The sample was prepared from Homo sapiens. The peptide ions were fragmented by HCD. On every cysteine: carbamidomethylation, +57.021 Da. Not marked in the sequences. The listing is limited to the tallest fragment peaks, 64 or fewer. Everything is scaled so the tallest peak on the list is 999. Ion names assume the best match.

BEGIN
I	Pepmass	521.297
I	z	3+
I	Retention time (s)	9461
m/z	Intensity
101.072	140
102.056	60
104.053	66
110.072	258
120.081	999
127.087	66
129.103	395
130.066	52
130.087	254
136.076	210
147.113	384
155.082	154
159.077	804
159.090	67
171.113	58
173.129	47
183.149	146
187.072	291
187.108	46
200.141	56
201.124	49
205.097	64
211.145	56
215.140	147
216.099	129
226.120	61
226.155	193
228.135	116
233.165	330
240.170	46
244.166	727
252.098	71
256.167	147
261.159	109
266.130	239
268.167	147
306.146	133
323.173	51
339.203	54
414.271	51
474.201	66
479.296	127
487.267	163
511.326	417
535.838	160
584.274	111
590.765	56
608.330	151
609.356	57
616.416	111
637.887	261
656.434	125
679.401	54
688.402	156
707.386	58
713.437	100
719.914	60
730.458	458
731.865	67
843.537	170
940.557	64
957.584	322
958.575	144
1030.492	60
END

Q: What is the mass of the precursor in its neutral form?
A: 1560.869 Da, obtained as 3 × (m/z − 1.00728).

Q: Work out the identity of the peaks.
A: y1 +K (147.113), y5 (616.416), y6 +N (730.458), y7 +I (843.537), y8 +N (957.584), y8^2 (479.296), y9^2 +I (535.838), y11^2 +GF (637.887), y12^2 +T (688.402), b2 +DA (187.072), y1-18 (129.103), y1-17 (130.087), y3-17^2 (200.141), y6-17 (713.437), y8-17 (940.557), y12-18^2 (679.401), b5-18 (474.201), a2 (159.077), int SL-28 (173.129), int SL (201.124), int GF (205.097), int IN (228.135), int FI-28 (233.165), int FI (261.159), int TGF (306.146), Imm-F (120.081)

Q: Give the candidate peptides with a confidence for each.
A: DATGFININSLRLK (confidence 0.99)